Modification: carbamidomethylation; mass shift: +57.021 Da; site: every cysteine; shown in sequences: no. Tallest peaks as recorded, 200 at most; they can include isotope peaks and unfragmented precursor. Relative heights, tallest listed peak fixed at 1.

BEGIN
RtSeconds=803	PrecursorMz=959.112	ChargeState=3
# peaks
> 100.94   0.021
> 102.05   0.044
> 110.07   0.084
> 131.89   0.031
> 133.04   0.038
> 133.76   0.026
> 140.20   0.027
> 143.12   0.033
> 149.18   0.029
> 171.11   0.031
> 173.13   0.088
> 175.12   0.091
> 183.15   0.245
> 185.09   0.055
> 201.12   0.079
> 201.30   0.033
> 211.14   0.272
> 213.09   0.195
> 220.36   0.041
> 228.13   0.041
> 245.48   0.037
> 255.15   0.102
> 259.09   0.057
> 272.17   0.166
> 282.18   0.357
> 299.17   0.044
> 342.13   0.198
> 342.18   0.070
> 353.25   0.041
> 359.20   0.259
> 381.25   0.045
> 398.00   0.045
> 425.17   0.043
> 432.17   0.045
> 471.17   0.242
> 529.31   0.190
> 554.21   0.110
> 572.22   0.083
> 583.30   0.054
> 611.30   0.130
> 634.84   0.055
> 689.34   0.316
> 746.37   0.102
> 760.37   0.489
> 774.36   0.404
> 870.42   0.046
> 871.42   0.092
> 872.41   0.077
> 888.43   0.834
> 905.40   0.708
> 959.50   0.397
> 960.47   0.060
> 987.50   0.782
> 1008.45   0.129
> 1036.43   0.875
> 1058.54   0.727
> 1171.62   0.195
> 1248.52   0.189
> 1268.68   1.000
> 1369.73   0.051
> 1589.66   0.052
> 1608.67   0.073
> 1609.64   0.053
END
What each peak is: y1 +R (175.12), y2 +P (272.17), y3 +S (359.20), y5 +GL (529.31), y6 +C (689.34), y7 +A (760.37), y8 +Q (888.43), y9 +V (987.50), y10 +A (1058.54), y11 +L (1171.62), y12 +P (1268.68), y12²⁺ (634.84), y13 +T (1369.73), b2 +SL (201.12), b5 +LCH (611.30), b6 +Y (774.36), b7 +M (905.40), b8 +M (1036.43), b10 +PD (1248.52), y2-NH3 (255.15), y3-NH3 (342.18), y4-NH3²⁺ (228.13), y8-H2O (870.42), a2 (173.13), a8 (1008.45), internal AV-CO (143.12), internal AV (171.11), internal PL-CO (183.15), internal SP (185.09), internal PL (211.14), internal PD (213.09), internal EE (259.09), internal PLA (282.18), internal AVQ (299.17), internal PDE (342.13), internal PLAV (381.25), internal HYM (432.17), internal PDEE (471.17), internal PDEET (572.22), imm(E) (102.05), imm(H) (110.07), imm(C(cam)) (133.04)
What it could be:
1) SLLCHYMMPDEETPLAVQACGLSPR - 0.99
Formula: C122H195N33O39S4 | Monoisotopic mass: 2874.3173 Da | Share of listed intensity explained: 87% | Backbone bonds with an ion: 18 of 24 | Residues the ladder does not order: S1-L2, L3-H5, P9-D10, G21-L22

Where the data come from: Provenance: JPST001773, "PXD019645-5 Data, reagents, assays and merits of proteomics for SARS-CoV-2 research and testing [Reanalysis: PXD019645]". Deep-scale proteomes of cell line models used in SARS-CoV-2 research (Calu-3, Caco-2, ACE2-transfected A549, Vero E6) and proteome changes upon viral infection of Vero E6 cells, reanalysed here. For digestion, trypsin was used. The instrument used was Orbitrap Fusion Lumos.